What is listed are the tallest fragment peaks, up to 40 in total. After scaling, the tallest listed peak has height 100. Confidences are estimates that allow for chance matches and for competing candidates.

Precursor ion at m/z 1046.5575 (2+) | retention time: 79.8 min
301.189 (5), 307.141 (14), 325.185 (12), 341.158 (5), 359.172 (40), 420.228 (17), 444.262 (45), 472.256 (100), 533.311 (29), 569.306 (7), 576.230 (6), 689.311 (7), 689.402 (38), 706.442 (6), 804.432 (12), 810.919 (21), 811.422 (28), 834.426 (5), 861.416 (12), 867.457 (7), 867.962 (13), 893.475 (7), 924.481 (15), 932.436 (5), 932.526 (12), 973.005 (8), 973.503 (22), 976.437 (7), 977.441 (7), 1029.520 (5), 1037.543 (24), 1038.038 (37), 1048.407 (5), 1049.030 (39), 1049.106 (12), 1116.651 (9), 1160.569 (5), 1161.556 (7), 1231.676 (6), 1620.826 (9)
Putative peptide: FPNLPYDDALKDGILLC(cam)K, 90%
Modified residues: carbamidomethylation on C17; Theoretical neutral mass: 2091.0711 Da; Intensity explained: 66%; Cleavages seen: 8 of 17; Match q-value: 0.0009; Order taken from the database: Y6-I14, C17-K18
Labelled peaks:
301.189 5 ?
307.141 14 y2
325.185 12 int(PNL)
341.158 5 b3-H2O
359.172 40 b3
420.228 17 y3
444.262 45 a4
472.256 100 b4
533.311 29 y4
569.306 7 b5
576.230 6 ?
689.311 7 ?
689.402 38 ?
706.442 6 ?
804.432 12 ?
810.919 21 y14 2+
811.422 28 y14 2+ 13C
834.426 5 ?
861.416 12 ?
867.457 7 y15 2+
867.962 13 y15 2+ 13C
893.475 7 b16 2+
924.481 15 y16 2+
932.436 5 ?
932.526 12 ?
973.005 8 y17 2+
973.503 22 ?
976.437 7 ?
977.441 7 ?
1029.520 5 ?
1037.543 24 precursor-H2O 2+
1038.038 37 precursor-NH3 2+
1048.407 5 ?
1049.030 39 ?
1049.106 12 ?
1116.651 9 ?
1160.569 5 ?
1161.556 7 ?
1231.676 6 ?
1620.826 9 y14

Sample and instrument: Taxonomy: Adineta vaga. Experimental condition: material: whole animal soluble protein extract. Enzyme used for proteolysis: trypsin. The peptides were measured on timsTOF Pro.